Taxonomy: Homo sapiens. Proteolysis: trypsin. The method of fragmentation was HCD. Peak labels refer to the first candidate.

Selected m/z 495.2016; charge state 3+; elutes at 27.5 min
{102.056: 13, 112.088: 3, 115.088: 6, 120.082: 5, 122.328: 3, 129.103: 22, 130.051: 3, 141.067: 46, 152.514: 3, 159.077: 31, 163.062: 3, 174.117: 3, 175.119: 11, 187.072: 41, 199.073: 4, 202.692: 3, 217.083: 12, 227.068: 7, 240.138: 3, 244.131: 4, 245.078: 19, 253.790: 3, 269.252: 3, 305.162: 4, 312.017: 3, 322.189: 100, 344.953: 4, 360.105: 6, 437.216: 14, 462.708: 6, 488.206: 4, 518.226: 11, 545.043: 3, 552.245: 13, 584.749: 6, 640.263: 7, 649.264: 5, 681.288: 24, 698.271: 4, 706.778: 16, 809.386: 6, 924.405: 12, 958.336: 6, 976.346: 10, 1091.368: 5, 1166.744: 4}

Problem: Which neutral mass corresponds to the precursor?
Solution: The expression (m/z − 1.00728) × 3 evaluates to 1482.583 Da.

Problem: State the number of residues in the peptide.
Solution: 12 residues in total.

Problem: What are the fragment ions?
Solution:
ion	m/z
y1+	175.119
y2+	322.189
y3+	437.216
y4+	552.245
y5+	681.288
y6+	809.386
y7+	924.405
y7++	462.708
y9++	584.749
y10++	649.264
y11++	706.778
b2+	187.072
y2-NH3+	305.162
y8-H2O++	518.226
y10-H2O++	640.263
y11-NH3++	698.271
a2+	159.077
int(DE-CO)	217.083
int(DE-H2O)	227.068
int(DK)	244.131
int(DE)	245.078
int(DED)	360.105
E immonium	102.056
R-NH3 immonium	112.088
F immonium	120.082

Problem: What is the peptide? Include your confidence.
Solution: ADEDEDKEDDFR
How sure: very high
Next best: none

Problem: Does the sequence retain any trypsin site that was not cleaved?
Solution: 1, namely after K7.

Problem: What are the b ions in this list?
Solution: b2.

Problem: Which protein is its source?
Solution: Palmitoyltransferase ZDHHC8 (ZDHHC8, Q9ULC8), residues 76 to 87.